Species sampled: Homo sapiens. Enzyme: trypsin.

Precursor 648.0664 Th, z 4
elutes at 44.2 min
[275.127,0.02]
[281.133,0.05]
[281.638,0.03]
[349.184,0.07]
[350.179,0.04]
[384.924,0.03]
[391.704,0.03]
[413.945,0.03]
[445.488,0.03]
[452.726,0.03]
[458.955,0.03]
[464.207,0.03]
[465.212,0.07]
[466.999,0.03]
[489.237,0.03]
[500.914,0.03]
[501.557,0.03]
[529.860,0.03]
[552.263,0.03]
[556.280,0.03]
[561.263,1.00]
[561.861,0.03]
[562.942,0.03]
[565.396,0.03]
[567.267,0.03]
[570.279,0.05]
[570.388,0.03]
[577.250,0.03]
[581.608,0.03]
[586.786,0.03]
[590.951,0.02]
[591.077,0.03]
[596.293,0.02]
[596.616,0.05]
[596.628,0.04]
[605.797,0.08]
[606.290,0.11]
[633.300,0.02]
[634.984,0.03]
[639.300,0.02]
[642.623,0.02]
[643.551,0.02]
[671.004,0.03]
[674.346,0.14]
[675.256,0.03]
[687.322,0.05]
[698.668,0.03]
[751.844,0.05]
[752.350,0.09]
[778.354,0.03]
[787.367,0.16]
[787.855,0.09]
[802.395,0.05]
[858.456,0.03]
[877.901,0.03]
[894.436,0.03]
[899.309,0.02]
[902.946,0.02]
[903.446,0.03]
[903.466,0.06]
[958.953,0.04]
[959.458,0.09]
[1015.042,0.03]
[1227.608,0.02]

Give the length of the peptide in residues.
It has 23 residues.

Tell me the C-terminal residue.
Arginine, written R.

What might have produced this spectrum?
HHLDLGHNSQAYEALTQIPDSSR
Confidence: firm, 99%

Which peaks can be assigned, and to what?
275.127 -> b2, 281.133 -> y5²⁺, 349.184 -> y3, 464.207 -> y4, 501.557 -> b13³⁺, 561.263 -> y5, 562.942 -> b15³⁺, 570.279 -> b10²⁺, 596.616 -> b16³⁺, 605.797 -> b11²⁺, 639.300 -> b17³⁺, 674.346 -> y6, 687.322 -> b12²⁺, 751.844 -> b13²⁺, 752.350 -> b13²⁺ iso1, 778.354 -> b14-H2O²⁺, 787.367 -> b14²⁺, 802.395 -> y7, 894.436 -> b16²⁺, 903.446 -> y8, 958.953 -> y17²⁺, 959.458 -> y17²⁺ iso1

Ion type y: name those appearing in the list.
y3, y4, y5, y6, y7, y8 and y17.

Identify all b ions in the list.
b2, b10, b11, b12, b13, b14, b15, b16 and b17.

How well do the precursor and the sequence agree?
The m/z calculates to 648.0665, so the error is -0.1 ppm.